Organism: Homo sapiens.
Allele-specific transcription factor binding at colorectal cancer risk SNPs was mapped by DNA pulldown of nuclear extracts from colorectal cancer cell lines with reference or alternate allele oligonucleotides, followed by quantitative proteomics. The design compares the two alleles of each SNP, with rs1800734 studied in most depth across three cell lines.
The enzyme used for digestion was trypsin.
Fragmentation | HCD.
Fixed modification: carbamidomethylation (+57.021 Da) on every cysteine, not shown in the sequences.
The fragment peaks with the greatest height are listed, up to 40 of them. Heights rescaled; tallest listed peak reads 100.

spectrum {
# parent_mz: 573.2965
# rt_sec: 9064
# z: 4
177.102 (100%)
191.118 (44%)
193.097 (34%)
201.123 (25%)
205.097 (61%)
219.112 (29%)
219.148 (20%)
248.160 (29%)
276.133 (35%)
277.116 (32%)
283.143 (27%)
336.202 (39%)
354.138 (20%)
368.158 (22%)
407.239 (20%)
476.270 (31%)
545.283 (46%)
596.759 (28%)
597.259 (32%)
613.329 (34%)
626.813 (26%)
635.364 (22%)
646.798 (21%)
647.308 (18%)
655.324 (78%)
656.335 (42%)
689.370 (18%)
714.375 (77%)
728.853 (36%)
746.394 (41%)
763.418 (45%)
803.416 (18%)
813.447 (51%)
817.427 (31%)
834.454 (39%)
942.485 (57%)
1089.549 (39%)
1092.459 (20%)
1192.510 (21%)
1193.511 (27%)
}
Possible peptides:
#1 VVHAK[Carbamyl]GAGAFGYFEVTHDITK [more likely than not, 70%]
#2 [Carbamyl]-VVHAKGAGAFGYFEVTHDITK [less likely, 25%]
From protein: Catalase (CAT, P04040)
Protein's organism: Homo sapiens
Ions assigned (first sequence):
248.160,y2
476.270,y4
613.329,y5
714.375,y6
813.447,y7
942.485,y8
1089.549,y9
545.283,y9 2+
626.813,y10 2+
655.324,y11 2+
728.853,y12 2+
336.202,b3
407.239,b4
635.364,b6
763.418,b8
834.454,b9
689.370,b7-NH3
746.394,b8-NH3
817.427,b9-NH3
177.102,int FG-CO
191.118,int AF-CO
201.123,int VT
205.097,int FG
219.112,int AF
276.133,int GAF
277.116,int FE
354.138,int THD
368.158,int FGY